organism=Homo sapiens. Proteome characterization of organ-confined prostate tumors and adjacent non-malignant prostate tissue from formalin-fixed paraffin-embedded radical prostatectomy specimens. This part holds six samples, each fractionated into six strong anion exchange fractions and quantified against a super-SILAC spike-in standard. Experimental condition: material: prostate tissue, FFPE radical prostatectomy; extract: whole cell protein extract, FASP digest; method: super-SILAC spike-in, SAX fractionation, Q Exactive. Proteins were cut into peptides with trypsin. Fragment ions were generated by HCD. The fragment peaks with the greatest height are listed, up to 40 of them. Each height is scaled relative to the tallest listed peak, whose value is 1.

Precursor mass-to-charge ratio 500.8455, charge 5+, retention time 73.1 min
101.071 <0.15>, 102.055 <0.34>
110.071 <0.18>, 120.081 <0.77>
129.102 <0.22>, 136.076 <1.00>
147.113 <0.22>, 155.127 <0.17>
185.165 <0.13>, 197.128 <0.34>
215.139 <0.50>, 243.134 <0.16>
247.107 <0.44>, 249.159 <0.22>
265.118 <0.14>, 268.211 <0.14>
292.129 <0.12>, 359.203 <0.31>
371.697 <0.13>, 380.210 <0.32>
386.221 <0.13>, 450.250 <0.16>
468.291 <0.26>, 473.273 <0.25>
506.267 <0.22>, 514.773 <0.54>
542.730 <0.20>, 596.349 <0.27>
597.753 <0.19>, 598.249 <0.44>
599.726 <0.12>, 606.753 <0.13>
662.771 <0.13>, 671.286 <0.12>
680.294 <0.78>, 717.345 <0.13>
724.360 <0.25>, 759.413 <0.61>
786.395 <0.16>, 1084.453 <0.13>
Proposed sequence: KKDQVTAQEIFQDN(+0.98)HEDGPTAK, 90%
Molecular formula: C106H166N30O40 | Share of listed intensity explained: 50% | Bond coverage: 9 of 21 | Protein match: X-ray repair cross-complementing protein 5 (XRCC5, P13010) | Taxon: Homo sapiens | Residues the ladder does not order: D3-A7, F11-Q12, D13-H15, E16-D17, G18-A21
Peak annotations: 147.113 y1; 473.273 y5; 717.345 y7; 1084.453 y10; 542.730 y10^2+; 680.294 y12^2+; 129.102 b2^2+; 386.221 b7^2+; 450.250 b8^2+; 514.773 b9^2+; 597.753 y11-H2O^2+; 598.249 y11-NH3^2+; 671.286 y12-H2O^2+; 215.139 int. EI-CO; 243.134 int. EI; 101.071 imm Q; 102.055 imm E; 110.071 imm H; 120.081 imm F